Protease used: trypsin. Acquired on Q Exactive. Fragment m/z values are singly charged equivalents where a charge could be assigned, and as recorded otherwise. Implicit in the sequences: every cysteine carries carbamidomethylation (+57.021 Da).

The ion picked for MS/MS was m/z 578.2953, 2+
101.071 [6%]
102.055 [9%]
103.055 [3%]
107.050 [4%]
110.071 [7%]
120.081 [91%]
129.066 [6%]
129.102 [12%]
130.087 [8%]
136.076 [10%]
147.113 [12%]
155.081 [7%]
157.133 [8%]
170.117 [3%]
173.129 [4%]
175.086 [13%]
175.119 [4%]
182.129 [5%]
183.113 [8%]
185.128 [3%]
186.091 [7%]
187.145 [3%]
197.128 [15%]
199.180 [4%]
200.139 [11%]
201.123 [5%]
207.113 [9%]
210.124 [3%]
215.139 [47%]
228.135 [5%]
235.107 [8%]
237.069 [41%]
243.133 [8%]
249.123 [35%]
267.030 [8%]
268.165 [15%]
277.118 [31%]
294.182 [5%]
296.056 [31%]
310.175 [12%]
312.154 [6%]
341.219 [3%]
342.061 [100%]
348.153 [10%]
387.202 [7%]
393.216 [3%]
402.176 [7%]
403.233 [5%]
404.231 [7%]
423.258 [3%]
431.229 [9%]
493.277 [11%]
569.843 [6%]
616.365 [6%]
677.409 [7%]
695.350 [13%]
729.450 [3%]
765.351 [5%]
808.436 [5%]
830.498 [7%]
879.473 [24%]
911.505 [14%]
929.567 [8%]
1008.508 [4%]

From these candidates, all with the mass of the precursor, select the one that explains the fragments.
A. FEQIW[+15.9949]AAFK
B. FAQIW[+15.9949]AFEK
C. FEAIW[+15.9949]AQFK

Answer: C, FEAIW[+15.9949]AQFK.

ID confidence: 90%
Identified fragments:
mz,ion
101.07,imm Q
102.06,imm E
120.08,imm F
129.10,y1-H2O+
130.09,y1-NH3+
147.11,y1+
249.12,a2+
277.12,b2+
294.18,y2+
348.15,b3+
387.20,AIW[+15.9949] internal
402.18,W[+15.9949]AQ internal
404.23,y3-H2O+
493.28,y4+
695.35,y5+
808.44,y6+
879.47,y7+
1008.51,y8+